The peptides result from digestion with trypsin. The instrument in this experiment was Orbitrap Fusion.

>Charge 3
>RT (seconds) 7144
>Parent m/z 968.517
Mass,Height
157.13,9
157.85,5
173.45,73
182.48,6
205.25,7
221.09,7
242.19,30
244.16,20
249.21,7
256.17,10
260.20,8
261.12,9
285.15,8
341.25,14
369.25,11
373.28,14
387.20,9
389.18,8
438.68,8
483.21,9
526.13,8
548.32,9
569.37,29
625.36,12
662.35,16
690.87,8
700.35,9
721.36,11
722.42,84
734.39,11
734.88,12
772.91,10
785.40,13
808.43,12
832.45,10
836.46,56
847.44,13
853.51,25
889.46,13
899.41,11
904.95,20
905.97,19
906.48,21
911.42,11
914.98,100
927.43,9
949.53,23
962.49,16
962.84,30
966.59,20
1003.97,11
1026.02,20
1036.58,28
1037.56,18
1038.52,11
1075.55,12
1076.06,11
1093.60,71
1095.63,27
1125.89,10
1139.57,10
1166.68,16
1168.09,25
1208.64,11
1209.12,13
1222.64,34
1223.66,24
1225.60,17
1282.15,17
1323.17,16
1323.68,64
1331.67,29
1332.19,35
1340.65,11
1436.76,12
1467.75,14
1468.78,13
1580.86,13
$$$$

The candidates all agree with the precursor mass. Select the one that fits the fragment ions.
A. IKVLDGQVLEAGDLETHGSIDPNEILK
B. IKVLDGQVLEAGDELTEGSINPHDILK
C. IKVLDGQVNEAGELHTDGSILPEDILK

(B)
b and y ions with a match: 22 for A, 33 for B and 14 for C.

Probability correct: 0.99
Peaks accounted for:
- 242.19: b_2
- 260.20: y_2
- 285.15: int(GQV)
- 341.25: b_3
- 373.28: y_3
- 548.32: b_10++
- 569.37: b_5
- 625.36: y_5
- 662.35: y_12++
- 722.42: y_6
- 734.39: b_14++
- 832.45: b_16-H2O++
- 836.46: y_7
- 853.51: b_8
- 904.95: y_17++
- 905.97: b_17++
- 949.53: y_8
- 962.84: parent-NH3+++
- 966.59: b_9
- 1026.02: y_19++
- 1036.58: y_9
- 1075.55: y_20++
- 1093.60: y_10
- 1095.63: b_10
- 1139.57: y_21++
- 1166.68: b_11
- 1168.09: y_22++
- 1208.64: b_23++
- 1222.64: y_11
- 1225.60: y_23++
- 1282.15: y_24++
- 1323.17: y_25-NH3++
- 1323.68: y_12
- 1331.67: y_25++
- 1436.76: y_13
- 1467.75: b_14
- 1580.86: b_15